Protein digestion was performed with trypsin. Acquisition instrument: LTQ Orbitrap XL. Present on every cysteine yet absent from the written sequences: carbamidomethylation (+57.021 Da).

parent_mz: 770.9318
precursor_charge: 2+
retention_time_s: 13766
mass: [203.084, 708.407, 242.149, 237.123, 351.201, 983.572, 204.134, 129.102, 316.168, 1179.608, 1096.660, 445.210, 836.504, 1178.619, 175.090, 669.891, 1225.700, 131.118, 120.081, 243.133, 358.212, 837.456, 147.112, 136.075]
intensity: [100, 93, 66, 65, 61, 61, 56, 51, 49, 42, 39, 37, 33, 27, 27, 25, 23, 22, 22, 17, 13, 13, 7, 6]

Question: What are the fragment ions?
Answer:
ion	m/z
y1 +K	147.112
y2 +G	204.134
y3 +F	351.201
y6 +PFI	708.407
y7 +K	836.504
y8 +F	983.572
y9 +L	1096.660
y10 +E	1225.700
y11^2+ +L	669.891
b2 +MA	203.084
b3 +L	316.168
b4 +E	445.210
y1-H2O	129.102
a2	175.090
int(LE)	243.133
int(PFI)	358.212
immonium F	120.081

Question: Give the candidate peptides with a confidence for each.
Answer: MALELFKPFIFGK
How sure: 99%